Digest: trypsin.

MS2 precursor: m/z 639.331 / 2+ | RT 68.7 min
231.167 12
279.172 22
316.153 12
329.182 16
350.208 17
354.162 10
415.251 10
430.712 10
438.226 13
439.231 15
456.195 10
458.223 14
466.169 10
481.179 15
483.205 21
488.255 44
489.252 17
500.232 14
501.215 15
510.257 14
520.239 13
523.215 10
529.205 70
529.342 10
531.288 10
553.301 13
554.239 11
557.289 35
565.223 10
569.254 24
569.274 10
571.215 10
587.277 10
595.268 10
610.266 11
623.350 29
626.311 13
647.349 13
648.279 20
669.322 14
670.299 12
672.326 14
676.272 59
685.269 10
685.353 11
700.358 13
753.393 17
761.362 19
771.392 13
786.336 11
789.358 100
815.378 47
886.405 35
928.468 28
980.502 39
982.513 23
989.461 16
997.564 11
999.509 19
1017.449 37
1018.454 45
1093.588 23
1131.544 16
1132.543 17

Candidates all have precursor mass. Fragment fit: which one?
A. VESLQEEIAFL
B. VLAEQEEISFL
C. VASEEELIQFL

A, that is, VESLQEEIAFL. For the b and y ions, the match counts are 7 for A, 2 for B and 2 for C.

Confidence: very strong, 98%
Marked peaks:
y(2)	279.172
y(3)	350.208
b(3)	316.153
b(5)	557.289
b(7)	815.378
b(8)	928.468
b(9)	999.509
b(6)-NH3	669.322